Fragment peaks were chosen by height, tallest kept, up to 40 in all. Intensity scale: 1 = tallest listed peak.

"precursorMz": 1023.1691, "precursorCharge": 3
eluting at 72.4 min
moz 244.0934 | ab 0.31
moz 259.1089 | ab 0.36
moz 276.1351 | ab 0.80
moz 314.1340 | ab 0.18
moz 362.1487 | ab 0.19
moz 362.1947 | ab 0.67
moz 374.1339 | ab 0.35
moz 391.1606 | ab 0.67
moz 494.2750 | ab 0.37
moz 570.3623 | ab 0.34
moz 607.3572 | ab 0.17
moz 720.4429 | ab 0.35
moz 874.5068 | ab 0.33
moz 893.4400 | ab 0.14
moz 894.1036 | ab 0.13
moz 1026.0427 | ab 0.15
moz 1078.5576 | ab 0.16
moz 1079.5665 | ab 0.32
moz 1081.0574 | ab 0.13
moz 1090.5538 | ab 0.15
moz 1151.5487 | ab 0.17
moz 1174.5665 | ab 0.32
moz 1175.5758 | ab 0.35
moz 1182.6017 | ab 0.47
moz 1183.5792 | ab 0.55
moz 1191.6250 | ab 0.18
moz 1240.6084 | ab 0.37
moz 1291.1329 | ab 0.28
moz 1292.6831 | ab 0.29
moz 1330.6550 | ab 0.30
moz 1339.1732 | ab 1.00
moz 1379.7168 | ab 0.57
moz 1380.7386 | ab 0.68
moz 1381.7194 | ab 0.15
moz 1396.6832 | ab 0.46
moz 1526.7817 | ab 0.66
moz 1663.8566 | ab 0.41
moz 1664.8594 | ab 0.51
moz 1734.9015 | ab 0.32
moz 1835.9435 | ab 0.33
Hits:
1) FQDPTDGEQTLTAHFSTLNEDIITAFR, probability 0.99
Modified residues: none
Bonds covered: 14 of 26
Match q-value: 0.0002
Species: Dictyostelium discoideum
Measured neutral mass: 3066.485 Da
Stretches of unproven order: F1-Q2, P4-D6, G7-L11, N19-D21, T24-R27
Peak labels:
| m/z | ion |
|---|---|
| 1339.1732 | y24++ |
| 276.1351 | b2 |
| 391.1606 | b3 |
| 1526.7817 | y13 |
| 1379.7168 | y12 |
| 1664.8594 | y14 M+1 |
| 1182.6017 | y21++ |
| 1396.6832 | y25++ |
| 1663.8566 | y14 |
| 494.2750 | y4 |
| 259.1089 | b2-NH3 |
| 720.4429 | y6 |
| 374.1339 | b3-NH3 |
| 1835.9435 | y16 |
| 1734.9015 | y15 |
| 244.0934 | int QD |
| 1330.6550 | y24-NH3++ |
| 1292.6831 | y11 |
| 1191.6250 | y10 |
| 314.1340 | int DPT |
| 607.3572 | y5 |
| 1078.5576 | y9 |
| 1081.0574 | y19-NH3++ |

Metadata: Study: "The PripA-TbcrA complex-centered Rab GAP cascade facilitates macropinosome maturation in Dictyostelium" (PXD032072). Sample origin: Dictyostelium discoideum. Digest: trypsin. Spectra from Q Exactive, fragmentation method HCD.